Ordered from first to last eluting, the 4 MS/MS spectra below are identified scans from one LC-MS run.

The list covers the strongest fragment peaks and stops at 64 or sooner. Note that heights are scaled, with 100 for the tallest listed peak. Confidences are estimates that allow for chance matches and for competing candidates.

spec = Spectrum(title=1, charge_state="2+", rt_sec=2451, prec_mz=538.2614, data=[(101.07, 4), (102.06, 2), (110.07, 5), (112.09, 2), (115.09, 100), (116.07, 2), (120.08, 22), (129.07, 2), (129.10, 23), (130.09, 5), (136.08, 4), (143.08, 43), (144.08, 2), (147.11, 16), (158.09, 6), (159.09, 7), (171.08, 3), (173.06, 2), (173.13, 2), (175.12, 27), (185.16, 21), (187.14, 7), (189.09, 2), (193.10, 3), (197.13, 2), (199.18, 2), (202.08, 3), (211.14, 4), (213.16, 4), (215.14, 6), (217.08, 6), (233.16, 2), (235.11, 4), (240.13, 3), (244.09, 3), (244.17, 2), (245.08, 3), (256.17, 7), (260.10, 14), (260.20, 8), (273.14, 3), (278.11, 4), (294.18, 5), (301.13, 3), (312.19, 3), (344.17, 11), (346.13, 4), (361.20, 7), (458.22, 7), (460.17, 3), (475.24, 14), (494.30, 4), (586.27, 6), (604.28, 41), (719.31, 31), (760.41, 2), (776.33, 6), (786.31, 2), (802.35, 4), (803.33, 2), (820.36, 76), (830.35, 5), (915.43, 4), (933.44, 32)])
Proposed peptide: [+43.0058]-VITDENWR 0.99
Precursor mass error: -1.1 ppm; Matched intensity: 71%
Annotation:
imm. E 102.06
imm. R-NH3 112.09
a1 115.09
b1 143.08
y1-NH3 158.09
imm. W 159.09
y1 175.12
int IT-CO 187.14
int TD-CO 189.09
int IT-H2O 197.13
int IT 215.14
int TD 217.08
int EN 244.09
int DE 245.08
b2 256.17
int NW-CO 273.14
int NW 301.13
y2-NH3 344.17
int TDE 346.13
y2 361.20
y3-NH3 458.22
int TDEN 460.17
y3 475.24
y4-H2O 586.27
y4 604.28
y5 719.31
y6-H2O 802.35
y6-NH3 803.33
y6 820.36
y7-H2O 915.43
y7 933.44

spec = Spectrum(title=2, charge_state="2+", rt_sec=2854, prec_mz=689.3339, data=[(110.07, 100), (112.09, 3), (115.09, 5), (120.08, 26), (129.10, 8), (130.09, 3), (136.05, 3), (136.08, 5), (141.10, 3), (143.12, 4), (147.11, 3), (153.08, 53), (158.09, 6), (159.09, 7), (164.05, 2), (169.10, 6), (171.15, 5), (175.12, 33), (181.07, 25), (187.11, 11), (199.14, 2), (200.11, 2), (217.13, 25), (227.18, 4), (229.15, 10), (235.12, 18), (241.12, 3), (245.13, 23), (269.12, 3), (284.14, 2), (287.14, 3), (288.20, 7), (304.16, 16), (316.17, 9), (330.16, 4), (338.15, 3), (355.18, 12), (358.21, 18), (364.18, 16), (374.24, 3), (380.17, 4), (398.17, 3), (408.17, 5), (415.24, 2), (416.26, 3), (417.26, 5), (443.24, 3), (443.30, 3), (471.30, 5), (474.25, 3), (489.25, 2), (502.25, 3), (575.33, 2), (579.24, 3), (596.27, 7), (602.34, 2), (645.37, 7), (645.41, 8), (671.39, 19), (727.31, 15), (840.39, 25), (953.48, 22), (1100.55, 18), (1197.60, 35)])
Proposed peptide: [+43.0058]-HPFILMYEER 0.99
Precursor mass error: -1.1 ppm; Matched intensity: 68%
Annotation:
imm. H 110.07
imm. R-NH3 112.09
imm. F 120.08
imm. Y 136.08
a1 153.08
y1-NH3 158.09
y1 175.12
b1 181.07
int PF-CO 217.13
int IL 227.18
int PF 245.13
y2-NH3 287.14
y2 304.16
int PFI 358.21
int FIL 374.24
int PFIL 471.30
y4-NH3 579.24
y4 596.27
int PFILM 602.34
y5 727.31
y6 840.39
y7 953.48
y8 1100.55
y9 1197.60

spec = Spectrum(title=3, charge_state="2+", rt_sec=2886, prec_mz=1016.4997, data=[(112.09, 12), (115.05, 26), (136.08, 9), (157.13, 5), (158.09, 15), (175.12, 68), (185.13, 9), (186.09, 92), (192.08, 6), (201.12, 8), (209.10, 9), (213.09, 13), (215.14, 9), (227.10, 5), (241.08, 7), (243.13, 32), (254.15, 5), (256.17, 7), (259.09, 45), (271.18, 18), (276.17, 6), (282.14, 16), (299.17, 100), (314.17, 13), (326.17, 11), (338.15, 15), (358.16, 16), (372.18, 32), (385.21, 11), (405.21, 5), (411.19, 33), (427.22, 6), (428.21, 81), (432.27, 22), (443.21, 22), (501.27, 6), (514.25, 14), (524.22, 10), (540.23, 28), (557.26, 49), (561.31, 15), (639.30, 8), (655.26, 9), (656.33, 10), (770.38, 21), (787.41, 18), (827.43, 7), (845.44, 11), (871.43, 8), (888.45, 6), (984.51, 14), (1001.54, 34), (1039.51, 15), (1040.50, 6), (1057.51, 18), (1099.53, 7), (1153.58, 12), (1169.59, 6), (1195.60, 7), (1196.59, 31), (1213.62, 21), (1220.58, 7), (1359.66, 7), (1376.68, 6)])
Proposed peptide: [+43.0058]-AALEEVYPDLTPEETRR 0.99
Precursor mass error: -3.0 ppm; Matched intensity: 77%
Annotation:
imm. R-NH3 112.09
b1 115.05
imm. Y 136.08
int AL-CO 157.13
a2 158.09
y1 175.12
int AL 185.13
b2 186.09
int PD 213.09
int LT 215.14
int PE 227.10
int EE-H2O 241.08
int LE 243.13
int EE 259.09
a3 271.18
b3 299.17
int ALE 314.17
int PDL 326.17
int EEV 358.16
int LEE 372.18
int PDLT 427.22
b4 428.21
y3 432.27
int ALEE 443.21
y8²⁺ 501.27
b5 557.26
y4 561.31
b6 656.33
y6-NH3 770.38
y6 787.41
y7-NH3 871.43
y7 888.45
y8-NH3 984.51
y8 1001.54
y9-NH3 1099.53
y10-H2O 1195.60
y10-NH3 1196.59
y10 1213.62
y11-NH3 1359.66
y11 1376.68

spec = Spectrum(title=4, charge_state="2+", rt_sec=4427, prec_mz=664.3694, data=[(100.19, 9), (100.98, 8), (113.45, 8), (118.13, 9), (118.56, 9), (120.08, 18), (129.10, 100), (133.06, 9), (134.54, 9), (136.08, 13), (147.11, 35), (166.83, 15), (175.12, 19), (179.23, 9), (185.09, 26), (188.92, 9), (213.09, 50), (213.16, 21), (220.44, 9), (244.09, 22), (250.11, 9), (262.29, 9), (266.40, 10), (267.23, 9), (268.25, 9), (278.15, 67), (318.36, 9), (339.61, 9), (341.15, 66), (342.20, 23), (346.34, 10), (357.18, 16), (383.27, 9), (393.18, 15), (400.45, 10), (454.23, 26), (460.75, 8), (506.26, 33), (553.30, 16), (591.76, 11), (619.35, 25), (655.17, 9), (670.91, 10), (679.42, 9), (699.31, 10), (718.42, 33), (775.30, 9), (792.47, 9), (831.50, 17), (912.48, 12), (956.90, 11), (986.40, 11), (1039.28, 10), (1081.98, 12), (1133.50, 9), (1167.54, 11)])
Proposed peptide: [+43.0058]-IPDQLVILDMK 0.99
Precursor mass error: +1.9 ppm; Matched intensity: 48%
Annotation:
a1 129.10
y1 147.11
y2 278.15
int PDQ 341.15
int ILD 342.20
int DQL 357.18
y3 393.18
int PDQL 454.23
y4 506.26
int PDQLV 553.30
y5 619.35
y6 718.42
y7 831.50

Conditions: The analysed material came from Homo sapiens. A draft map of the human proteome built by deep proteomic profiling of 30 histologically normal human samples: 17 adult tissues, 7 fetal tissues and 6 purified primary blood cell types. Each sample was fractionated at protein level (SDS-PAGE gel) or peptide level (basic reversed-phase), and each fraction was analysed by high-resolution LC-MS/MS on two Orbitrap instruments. Sample conditions: clinical group: histologically normal; time: adult; material: monocytes; extract: basic reversed-phase peptide fractionation; method: basic reversed-phase fractionation, LTQ Orbitrap Velos; fraction: 19. Digestion of the proteins employed trypsin. MS2 fragmentation method: HCD.